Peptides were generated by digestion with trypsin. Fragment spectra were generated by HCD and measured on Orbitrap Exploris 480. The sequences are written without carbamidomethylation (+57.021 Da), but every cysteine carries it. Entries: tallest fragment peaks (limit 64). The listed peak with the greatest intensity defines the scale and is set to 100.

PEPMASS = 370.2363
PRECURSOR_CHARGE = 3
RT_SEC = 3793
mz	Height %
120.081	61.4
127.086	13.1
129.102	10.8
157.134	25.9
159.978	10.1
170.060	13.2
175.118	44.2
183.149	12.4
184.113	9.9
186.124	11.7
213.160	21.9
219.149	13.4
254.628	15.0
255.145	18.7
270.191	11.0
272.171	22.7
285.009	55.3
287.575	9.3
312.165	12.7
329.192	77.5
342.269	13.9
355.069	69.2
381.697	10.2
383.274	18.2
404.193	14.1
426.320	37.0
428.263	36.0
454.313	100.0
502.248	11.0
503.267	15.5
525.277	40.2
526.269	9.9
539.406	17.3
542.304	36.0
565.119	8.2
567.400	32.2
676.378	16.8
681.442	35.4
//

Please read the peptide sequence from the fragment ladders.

With m/z 370.2363 and charge 3+, the precursor has a neutral mass of 1107.687 Da.

Here is the y series, read from the C-terminus and starting from water plus a proton (19.018):
y1 175.118: +156.100 = R
y2 272.171: +97.053 = P
y3 329.192: +57.021 = G
y4 428.263: +99.071 = V
y5 542.304: +114.041 = N
Going from the last y ion to the whole peptide (MH+): 566.39 = an unassigned stretch

Take a proton (1.007) as the start and read the b series from the N-terminus:
b2 270.191: +269.184 = a gap, perhaps L/I + R
b3 383.274: +113.083 = L/I
b4 454.313: +71.039 = A
b5 567.400: +113.087 = L/I
b6 681.442: +114.042 = N

That gives <269.184>LALNVGPR; these steps do not settle the rest. Mass does not tell L from I, so L stands for either.

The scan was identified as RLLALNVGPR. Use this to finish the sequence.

269.184: RL, 269.185 by calculation
Whole peptide: calculated 1107.688 Da, measured 1107.687.

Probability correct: 0.99
Peak annotations: 175.12 is y_1, 272.17 is y_2, 329.19 is y_3, 428.26 is y_4, 542.30 is y_5, 270.19 is b_2, 383.27 is b_3, 454.31 is b_4, 567.40 is b_5, 681.44 is b_6, 255.15 is y_2-NH3, 312.17 is y_3-NH3, 525.28 is y_5-NH3, 127.09 is b_2-NH3(2+), 219.15 is b_4-NH3(2+), 426.32 is a_4